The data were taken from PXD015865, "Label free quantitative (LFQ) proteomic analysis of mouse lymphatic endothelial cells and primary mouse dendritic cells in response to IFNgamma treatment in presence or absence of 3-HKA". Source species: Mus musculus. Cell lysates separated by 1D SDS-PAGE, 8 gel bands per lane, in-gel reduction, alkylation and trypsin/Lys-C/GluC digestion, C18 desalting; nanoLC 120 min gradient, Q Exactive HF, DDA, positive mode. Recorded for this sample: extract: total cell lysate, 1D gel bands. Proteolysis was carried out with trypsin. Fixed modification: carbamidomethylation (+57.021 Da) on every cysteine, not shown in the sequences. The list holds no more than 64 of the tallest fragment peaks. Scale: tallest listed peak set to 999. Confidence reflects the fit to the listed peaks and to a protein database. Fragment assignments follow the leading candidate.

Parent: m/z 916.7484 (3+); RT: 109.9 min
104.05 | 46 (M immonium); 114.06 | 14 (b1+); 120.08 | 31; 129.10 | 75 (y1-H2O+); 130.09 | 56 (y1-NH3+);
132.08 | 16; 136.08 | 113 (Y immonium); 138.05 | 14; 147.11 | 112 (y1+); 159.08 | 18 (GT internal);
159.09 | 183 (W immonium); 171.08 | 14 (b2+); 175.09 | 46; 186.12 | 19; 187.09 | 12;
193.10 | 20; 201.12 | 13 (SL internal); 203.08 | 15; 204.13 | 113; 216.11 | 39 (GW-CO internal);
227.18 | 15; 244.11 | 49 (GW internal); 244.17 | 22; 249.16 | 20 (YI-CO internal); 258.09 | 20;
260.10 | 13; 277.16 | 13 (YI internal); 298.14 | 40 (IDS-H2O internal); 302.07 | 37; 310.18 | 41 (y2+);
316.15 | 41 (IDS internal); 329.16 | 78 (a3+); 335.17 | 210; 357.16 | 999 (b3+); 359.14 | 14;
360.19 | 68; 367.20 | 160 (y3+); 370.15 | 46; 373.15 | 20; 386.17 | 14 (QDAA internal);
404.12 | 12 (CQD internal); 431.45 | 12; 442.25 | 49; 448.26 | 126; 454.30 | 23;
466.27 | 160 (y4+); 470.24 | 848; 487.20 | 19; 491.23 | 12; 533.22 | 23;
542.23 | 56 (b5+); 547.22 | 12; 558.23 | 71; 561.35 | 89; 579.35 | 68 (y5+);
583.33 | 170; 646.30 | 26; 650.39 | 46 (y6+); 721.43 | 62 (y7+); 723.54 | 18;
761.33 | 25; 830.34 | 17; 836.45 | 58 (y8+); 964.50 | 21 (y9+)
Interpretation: [+42.0106]-AGWNAYIDSLM[+15.9949]ADGTCQDAAIVGYK (85%); alternatively [+42.0106]-AGW[+15.9949]NAYIDSLMADGTCQDAAIVGYK (10%)
PTMs: acetylation on the N-terminus and oxidation on M11; Theoretical neutral mass: 2747.2207 Da; Share of listed intensity explained: 53%; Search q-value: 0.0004; Organism: Mus musculus